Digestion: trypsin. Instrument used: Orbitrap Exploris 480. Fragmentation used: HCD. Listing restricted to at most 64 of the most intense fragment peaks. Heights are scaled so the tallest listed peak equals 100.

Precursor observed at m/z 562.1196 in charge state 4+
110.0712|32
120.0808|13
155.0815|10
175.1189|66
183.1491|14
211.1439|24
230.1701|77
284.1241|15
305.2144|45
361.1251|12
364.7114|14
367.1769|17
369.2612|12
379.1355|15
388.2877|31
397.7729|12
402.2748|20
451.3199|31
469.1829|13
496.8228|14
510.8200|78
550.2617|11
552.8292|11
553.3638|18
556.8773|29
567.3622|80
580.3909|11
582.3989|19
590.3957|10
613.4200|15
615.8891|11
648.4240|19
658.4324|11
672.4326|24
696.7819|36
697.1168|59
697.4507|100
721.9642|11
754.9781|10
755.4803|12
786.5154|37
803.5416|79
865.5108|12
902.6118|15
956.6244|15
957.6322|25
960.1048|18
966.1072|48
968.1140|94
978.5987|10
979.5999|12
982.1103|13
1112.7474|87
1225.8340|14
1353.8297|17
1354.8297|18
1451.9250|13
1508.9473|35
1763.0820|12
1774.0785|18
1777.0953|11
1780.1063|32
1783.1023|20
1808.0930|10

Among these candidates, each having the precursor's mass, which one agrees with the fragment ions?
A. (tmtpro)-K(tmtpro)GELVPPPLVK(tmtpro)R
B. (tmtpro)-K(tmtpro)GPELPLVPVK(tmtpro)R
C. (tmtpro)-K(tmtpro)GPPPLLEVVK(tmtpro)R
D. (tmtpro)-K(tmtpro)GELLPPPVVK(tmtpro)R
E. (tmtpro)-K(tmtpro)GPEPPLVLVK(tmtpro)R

B, i.e. (tmtpro)-K(tmtpro)GPELPLVPVK(tmtpro)R. Ion matches (b and y): 6 for A, 18 for B, 6 for C, 8 for D and 9 for E.

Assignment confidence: confident, 99%
Identified fragments:
- y(1), 175.1189
- y(4), 803.5416
- y(4)++, 402.2748
- y(5), 902.6118
- y(7), 1112.7474
- y(7)++, 556.8773
- y(8), 1225.8340
- y(8)++, 613.4200
- y(10), 1451.9250
- y(11), 1508.9473
- y(11)++, 754.9781
- b(1)++, 369.2612
- b(2)++, 397.7729
- b(4)++, 510.8200
- b(5)++, 567.3622
- b(6)++, 615.8891
- b(7)++, 672.4326
- b(8)++, 721.9642
- y(2)-NH3, 590.3957
- y(4)-NH3, 786.5154
- internal GPE, 284.1241
- whole tag, 305.2144
- y(11)++ isotope, 755.4803